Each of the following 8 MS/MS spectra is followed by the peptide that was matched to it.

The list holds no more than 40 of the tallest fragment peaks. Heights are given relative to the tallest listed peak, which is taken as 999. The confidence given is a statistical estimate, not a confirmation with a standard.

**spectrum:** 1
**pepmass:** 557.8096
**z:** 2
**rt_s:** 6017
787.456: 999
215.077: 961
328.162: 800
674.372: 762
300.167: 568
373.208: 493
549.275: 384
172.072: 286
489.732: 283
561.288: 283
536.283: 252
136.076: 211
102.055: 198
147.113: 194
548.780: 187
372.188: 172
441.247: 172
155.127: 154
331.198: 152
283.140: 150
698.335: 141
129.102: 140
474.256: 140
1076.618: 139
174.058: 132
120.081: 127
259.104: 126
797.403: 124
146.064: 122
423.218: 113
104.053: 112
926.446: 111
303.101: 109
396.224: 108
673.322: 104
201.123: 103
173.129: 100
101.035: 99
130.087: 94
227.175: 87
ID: (+43.01)-GNIIISTPEK [99%]
Fragment annotation: 101.035 is b1; 102.055 is imm E; 129.102 is y1-H2O; 130.087 is y1-NH3; 147.113 is y1; 173.129 is internal IS-CO; 201.123 is internal IS; 215.077 is b2; 227.175 is internal II; 300.167 is a3; 328.162 is b3; 373.208 is y3; 441.247 is b4; 474.256 is y4; 561.288 is y5; 674.372 is y6; 787.456 is y7

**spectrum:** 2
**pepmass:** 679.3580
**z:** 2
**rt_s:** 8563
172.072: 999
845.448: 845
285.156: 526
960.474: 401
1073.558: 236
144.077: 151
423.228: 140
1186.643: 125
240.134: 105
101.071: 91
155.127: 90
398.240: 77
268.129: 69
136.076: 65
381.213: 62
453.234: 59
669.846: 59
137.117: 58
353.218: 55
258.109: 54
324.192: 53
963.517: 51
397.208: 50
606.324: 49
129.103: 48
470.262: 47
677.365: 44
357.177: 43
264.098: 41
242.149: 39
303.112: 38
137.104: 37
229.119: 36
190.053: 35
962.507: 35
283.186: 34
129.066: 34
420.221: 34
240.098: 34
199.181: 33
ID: (+43.01)-QILDPAASVTGSR [99%]
Fragment annotation: 101.071 is imm Q; 144.077 is a1; 172.072 is b1; 229.119 is internal LD; 240.134 is internal PAA; 268.129 is b2-NH3; 285.156 is b2; 381.213 is b3-NH3; 397.208 is internal LDPA; 398.240 is b3; 420.221 is y4; 423.228 is y9²⁺; 606.324 is y6; 845.448 is y9; 960.474 is y10; 1073.558 is y11; 1186.643 is y12

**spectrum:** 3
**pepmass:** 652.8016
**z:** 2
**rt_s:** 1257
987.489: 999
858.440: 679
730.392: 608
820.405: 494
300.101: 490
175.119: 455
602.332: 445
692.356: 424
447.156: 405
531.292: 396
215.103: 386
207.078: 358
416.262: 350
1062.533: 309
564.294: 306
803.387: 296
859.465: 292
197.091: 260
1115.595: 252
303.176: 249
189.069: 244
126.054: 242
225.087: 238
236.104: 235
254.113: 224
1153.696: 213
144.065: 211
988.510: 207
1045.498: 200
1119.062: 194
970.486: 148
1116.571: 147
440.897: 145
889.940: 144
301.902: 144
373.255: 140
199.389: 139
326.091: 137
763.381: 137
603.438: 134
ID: (+42.01)-M(+15.99)QEQQADLQR [90%]
Fragment annotation: 175.119 is y1; 254.113 is b2-CH4SO; 300.101 is b2-H2O; 303.176 is y2; 416.262 is y3; 447.156 is b3; 531.292 is y4; 602.332 is y5; 730.392 is y6; 858.440 is y7; 987.489 is y8

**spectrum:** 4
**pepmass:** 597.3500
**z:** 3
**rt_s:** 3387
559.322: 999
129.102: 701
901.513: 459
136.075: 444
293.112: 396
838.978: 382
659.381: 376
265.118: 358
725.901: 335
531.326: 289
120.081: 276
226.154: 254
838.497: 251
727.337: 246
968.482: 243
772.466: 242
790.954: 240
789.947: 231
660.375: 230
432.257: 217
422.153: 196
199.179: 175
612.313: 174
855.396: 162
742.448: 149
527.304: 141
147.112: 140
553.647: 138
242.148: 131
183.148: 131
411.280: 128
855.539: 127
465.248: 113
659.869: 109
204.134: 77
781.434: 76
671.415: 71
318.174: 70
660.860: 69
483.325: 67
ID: IPKIQKLLQDFFNGK with an M+1 precursor [90%]
Fragment annotation: 120.081 is imm F; 129.102 is y1-H2O; 147.112 is y1; 183.148 is a2; 204.134 is y2; 318.174 is y3; 411.280 is b7²⁺; 465.248 is y4; 483.325 is internal IQKL; 559.322 is y14³⁺; 612.313 is y5; 660.860 is y11-NH3²⁺; 725.901 is y12²⁺; 727.337 is y6; 781.434 is y13-NH3²⁺; 789.947 is y13²⁺; 855.396 is y7; 968.482 is y8

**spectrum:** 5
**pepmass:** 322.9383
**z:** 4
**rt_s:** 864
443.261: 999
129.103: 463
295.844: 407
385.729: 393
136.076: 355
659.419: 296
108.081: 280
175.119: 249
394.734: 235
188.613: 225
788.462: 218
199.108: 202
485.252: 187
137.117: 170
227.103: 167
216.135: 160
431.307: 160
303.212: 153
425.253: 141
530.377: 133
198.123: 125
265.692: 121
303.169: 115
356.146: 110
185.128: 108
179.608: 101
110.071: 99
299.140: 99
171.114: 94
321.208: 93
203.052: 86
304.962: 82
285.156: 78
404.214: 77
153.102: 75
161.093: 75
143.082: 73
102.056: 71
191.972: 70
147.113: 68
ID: KSSTPEEVKKR [99%]
Fragment annotation: 102.056 is imm E; 143.082 is b3-H2O²⁺; 175.119 is y1; 198.123 is b2-H2O; 199.108 is b2-NH3; 216.135 is b2; 227.103 is internal PE; 265.692 is y4²⁺; 285.156 is b3-H2O; 295.844 is y7³⁺; 303.169 is b3; 303.212 is y2; 321.208 is y5-H2O²⁺; 356.146 is internal PEE; 385.729 is y6-H2O²⁺; 394.734 is y6²⁺; 404.214 is b4; 431.307 is y3; 443.261 is y7²⁺; 485.252 is b9-NH3²⁺; 530.377 is y4; 659.419 is y5; 788.462 is y6

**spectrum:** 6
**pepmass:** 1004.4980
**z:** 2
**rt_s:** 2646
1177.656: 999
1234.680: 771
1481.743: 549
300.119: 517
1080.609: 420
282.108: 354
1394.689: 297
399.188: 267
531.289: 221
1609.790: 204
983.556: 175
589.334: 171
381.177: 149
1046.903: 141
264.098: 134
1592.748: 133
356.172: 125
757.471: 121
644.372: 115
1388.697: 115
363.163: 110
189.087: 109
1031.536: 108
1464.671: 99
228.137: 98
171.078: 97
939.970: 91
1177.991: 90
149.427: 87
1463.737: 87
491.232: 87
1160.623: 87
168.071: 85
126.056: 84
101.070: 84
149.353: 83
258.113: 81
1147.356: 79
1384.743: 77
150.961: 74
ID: (+42.01)-EQVQSC(+57.02)GPPPELLNGNVK [99%]
Fragment annotation: 101.070 is imm Q; 228.137 is internal QV; 282.108 is b2-H2O; 300.119 is b2; 381.177 is b3-H2O; 399.188 is b3; 531.289 is y5; 589.334 is y11²⁺; 644.372 is y6; 983.556 is y9; 1080.609 is y10; 1160.623 is y11-NH3; 1177.656 is y11; 1234.680 is y12; 1463.737 is y14-H2O; 1481.743 is y14; 1609.790 is y15

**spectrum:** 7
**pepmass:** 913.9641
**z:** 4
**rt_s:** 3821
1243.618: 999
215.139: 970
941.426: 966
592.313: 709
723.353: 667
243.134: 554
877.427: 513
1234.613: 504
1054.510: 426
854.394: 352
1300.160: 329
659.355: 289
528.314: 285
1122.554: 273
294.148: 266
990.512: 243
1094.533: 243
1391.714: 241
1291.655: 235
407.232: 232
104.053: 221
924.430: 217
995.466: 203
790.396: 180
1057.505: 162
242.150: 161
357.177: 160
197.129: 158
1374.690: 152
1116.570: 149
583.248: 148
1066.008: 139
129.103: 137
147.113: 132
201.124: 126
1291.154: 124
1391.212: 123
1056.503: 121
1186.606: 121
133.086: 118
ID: EIIQDVTLHDLDVANARPQGGQDILSMMGQLM(+15.99)K [90%]
Fragment annotation: 104.053 is imm M; 129.103 is y1-H2O; 147.113 is y1; 201.124 is internal VT; 215.139 is a2; 242.150 is internal IQ; 243.134 is b2; 294.148 is y2; 357.177 is internal IQD; 407.232 is y3; 528.314 is y5-CH4SO; 583.248 is internal PQGGQD; 592.313 is y5; 659.355 is y6-CH4SO; 723.353 is y6; 790.396 is y7-CH4SO; 854.394 is y7; 877.427 is y8-CH4SO; 941.426 is y8; 990.512 is y9-CH4SO; 1054.510 is y9; 1122.554 is y21-NH3²⁺; 1234.613 is b23-H2O²⁺; 1243.618 is b23²⁺; 1291.154 is b24-H2O²⁺; 1291.655 is b24-NH3²⁺; 1300.160 is b24²⁺; 1374.690 is b12-H2O; 1391.212 is b26-H2O²⁺; 1391.714 is b26-NH3²⁺

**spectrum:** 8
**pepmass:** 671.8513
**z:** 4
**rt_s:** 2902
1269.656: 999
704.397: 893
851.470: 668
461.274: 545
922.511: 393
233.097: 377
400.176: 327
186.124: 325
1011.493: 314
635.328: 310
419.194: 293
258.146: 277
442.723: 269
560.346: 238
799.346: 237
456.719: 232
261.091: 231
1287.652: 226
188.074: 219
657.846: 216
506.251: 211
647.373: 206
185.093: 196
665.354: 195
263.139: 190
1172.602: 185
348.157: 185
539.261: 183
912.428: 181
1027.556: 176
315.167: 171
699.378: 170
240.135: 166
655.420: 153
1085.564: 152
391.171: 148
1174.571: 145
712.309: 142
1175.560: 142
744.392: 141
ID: MEKGEHSIVYLKPSYAFGSVGKEK [99%]
Fragment annotation: 185.093 is internal PS; 186.124 is internal KG; 233.097 is a2; 258.146 is y2-H2O; 261.091 is b2; 263.139 is internal VY; 315.167 is internal EKG; 348.157 is internal PSY; 391.171 is b7-H2O²⁺; 400.176 is b7²⁺; 419.194 is internal PSYA; 456.719 is b8²⁺; 461.274 is y4; 506.251 is b9²⁺; 560.346 is y5; 635.328 is y12²⁺; 647.373 is y6; 699.378 is y13²⁺; 704.397 is y7; 712.309 is b6; 799.346 is b7; 851.470 is y8; 912.428 is b8; 922.511 is y9; 1011.493 is b9; 1085.564 is y10; 1172.602 is y11; 1174.571 is b10; 1269.656 is y12; 1287.652 is b11

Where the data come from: The biological source of the sample is Homo sapiens. Digestion enzyme: trypsin. The experiment used HCD for fragmentation.